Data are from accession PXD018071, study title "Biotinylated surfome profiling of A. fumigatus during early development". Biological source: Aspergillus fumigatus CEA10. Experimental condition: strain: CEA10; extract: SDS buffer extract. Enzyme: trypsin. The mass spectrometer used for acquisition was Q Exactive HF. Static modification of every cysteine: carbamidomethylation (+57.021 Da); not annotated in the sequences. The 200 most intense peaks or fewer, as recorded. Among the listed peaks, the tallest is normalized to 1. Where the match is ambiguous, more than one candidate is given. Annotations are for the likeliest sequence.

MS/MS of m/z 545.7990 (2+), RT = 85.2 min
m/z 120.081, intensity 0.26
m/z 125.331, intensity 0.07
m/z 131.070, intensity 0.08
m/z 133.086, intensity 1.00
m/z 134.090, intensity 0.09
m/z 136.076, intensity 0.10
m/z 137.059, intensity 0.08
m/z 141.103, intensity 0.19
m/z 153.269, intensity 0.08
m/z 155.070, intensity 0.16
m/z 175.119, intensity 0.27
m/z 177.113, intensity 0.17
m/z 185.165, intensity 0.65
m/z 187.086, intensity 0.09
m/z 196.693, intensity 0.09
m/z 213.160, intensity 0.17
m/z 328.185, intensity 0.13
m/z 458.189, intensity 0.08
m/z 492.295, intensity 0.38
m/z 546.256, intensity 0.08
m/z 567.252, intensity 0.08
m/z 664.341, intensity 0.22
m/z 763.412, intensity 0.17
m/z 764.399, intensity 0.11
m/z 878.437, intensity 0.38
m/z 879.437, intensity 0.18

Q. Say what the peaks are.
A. 175.119 = y1 +R, 492.295 = y4 +AFV, 664.341 = y6 +GD, 763.412 = y7 +V, 878.437 = y8 +D, 213.160 = b2 +LV, 328.185 = b3 +D, 185.165 = a2, 120.081 = F immonium, 879.437 = y8 M+1

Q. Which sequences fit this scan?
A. LVDVGDAFVR (99%)